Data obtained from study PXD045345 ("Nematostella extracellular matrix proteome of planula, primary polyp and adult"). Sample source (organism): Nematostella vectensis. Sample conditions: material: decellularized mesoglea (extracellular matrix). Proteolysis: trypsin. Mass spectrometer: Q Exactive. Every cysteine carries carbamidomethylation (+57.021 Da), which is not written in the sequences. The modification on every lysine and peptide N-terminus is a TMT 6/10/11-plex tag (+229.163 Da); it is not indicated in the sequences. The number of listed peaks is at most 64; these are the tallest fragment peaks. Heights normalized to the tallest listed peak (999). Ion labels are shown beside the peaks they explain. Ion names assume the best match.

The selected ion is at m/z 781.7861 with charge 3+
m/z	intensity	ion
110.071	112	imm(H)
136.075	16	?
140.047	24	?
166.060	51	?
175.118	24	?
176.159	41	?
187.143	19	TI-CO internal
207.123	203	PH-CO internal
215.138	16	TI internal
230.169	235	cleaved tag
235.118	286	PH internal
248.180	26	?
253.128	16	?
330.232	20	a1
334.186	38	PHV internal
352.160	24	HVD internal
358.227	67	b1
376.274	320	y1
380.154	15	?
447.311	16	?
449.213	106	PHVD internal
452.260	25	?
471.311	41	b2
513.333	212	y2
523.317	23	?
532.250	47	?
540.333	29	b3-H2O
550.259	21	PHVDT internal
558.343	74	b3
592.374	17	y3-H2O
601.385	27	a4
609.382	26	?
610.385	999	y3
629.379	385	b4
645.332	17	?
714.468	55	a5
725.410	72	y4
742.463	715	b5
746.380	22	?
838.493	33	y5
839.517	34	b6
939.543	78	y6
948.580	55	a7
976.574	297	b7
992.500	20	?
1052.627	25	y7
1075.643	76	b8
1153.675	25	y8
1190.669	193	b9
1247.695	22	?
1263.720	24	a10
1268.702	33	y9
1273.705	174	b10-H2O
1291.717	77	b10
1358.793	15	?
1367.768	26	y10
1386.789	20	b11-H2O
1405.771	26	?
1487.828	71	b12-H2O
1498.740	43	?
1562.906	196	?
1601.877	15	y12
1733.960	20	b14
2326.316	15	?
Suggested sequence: QLSAIPHVDTITIDPHK
Est. probability: 0.99
Modified residues: only the fixed ones
Elemental formula: C100[13C]8H177N25[15N]2O30
Cleavages seen: 16 of 16
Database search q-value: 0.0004
Neutral mass: 2342.336 Da